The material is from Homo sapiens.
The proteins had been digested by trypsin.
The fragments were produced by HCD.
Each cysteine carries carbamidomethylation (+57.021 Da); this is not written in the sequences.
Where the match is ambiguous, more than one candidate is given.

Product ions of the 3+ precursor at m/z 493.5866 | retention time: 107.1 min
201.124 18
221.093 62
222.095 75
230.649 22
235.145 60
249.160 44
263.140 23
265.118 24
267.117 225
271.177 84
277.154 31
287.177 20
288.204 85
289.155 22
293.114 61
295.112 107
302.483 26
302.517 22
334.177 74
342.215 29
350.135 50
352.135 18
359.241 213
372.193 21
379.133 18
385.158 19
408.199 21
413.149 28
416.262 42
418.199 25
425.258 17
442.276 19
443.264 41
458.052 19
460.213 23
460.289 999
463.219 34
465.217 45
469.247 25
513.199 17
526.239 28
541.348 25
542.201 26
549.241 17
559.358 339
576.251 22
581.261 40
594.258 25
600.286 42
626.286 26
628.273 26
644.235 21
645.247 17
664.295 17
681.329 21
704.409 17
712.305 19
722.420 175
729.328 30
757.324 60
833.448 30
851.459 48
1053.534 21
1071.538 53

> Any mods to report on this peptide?
No, none to report.

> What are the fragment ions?
288.20 y(2)+ +IR; 359.24 y(3)+ +A; 460.29 y(4)+ +T; 230.65 y(4)++; 559.36 y(5)+ +V; 722.42 y(6)+ +Y; 851.46 y(7)+ +E; 295.11 b(2)+ +MY; 408.20 b(3)+ +L; 465.22 b(4)+ +G; 757.32 b(6)+ +YE; 271.18 y(2)-NH3+; 342.22 y(3)-NH3+; 442.28 y(4)-H2O+; 443.26 y(4)-NH3+; 541.35 y(5)-H2O+; 704.41 y(6)-H2O+; 833.45 y(7)-H2O+; 1053.53 y(9)-H2O+; 267.12 a(2)+; 729.33 a(6)+; 201.12 internal-VT; 221.09 internal-GY; 235.15 internal-YV-CO; 249.16 internal-YL-CO; 263.14 internal-YV; 265.12 internal-YE-CO; 277.15 internal-YL; 293.11 internal-YE; 334.18 internal-YLG; 350.14 internal-GYE; 463.22 internal-LGYE; 513.20 internal-GYEY

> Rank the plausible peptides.
MYLGYEYVTAIR (0.99)

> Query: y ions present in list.
y2, y3, y4, y5, y6 and y7.

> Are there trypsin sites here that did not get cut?
No, none.

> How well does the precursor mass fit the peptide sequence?
The error is +7.0 ppm relative to the theoretical m/z of 493.5831.